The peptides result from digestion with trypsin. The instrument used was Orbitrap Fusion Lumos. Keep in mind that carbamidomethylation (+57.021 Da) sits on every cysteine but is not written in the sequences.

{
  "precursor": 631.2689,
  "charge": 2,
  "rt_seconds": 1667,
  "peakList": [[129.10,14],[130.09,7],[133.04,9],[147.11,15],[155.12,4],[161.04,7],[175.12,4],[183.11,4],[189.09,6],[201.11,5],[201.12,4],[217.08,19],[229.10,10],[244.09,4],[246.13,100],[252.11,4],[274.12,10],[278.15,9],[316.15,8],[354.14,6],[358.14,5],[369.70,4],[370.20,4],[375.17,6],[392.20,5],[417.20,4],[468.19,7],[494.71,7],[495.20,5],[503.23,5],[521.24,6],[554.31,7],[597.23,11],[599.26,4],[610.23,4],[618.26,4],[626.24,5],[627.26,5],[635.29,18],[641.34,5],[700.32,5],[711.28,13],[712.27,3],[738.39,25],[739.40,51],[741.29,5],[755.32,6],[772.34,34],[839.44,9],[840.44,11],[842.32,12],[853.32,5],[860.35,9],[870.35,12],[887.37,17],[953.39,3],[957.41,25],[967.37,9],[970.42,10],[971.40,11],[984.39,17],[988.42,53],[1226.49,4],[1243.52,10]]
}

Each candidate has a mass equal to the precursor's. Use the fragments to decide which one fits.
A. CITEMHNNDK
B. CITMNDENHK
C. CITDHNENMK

CITDHNENMK (C). Count the b and y ions that match: 6 for A, 6 for B and 15 for C.

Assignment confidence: very high, 99%
Ion assignments:
m/z 129.10: y1-H2O
m/z 130.09: y1-NH3
m/z 133.04: a1
m/z 147.11: y1
m/z 189.09: internal TD-CO
m/z 217.08: internal TD
m/z 244.09: internal NE
m/z 246.13: a2
m/z 252.11: internal HN
m/z 274.12: b2
m/z 278.15: y2
m/z 354.14: internal TDH
m/z 375.17: b3
m/z 392.20: y3
m/z 468.19: internal TDHN
m/z 494.71: y8²⁺
m/z 503.23: y4-H2O
m/z 521.24: y4
m/z 599.26: a5
m/z 618.26: y5-NH3
m/z 627.26: b5
m/z 635.29: y5
m/z 741.29: b6
m/z 755.32: y6-NH3
m/z 772.34: y6
m/z 853.32: b7-NH3
m/z 870.35: b7
m/z 887.37: y7
m/z 967.37: b8-NH3
m/z 970.42: y8-H2O
m/z 971.40: y8-NH3
m/z 984.39: b8
m/z 988.42: y8